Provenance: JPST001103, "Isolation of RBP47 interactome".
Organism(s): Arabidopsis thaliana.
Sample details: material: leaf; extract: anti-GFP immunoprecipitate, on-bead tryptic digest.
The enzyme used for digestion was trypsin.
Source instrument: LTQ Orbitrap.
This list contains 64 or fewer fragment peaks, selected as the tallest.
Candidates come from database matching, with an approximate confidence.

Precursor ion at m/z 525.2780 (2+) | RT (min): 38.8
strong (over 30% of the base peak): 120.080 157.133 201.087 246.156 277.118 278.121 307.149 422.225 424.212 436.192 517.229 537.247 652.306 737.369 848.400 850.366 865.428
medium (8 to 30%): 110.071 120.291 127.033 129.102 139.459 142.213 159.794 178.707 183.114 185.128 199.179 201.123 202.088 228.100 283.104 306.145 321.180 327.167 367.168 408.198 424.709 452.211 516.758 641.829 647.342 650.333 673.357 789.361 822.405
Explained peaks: y3 321.18, y4 422.23, y5 537.25, y6 650.33, y7 737.37, y8 865.43, b2 185.13, y1-18 129.10, y8-17 848.40, y8-18^2 424.21, y8-17^2 424.71, a2 157.13, prec-17^2 516.76
Peptide: ALQSIDTSSK
Reliability: firm, 99%
Alternatives: none close
Formula: C43H76N12O18; Monoisotopic mass: 1048.5401 Da; Error: +1.3 ppm; Matched intensity: 37%; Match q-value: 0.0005; Observed mass: 1048.541 Da; Order not fixed by the main ion series: A1-L2, S8-K10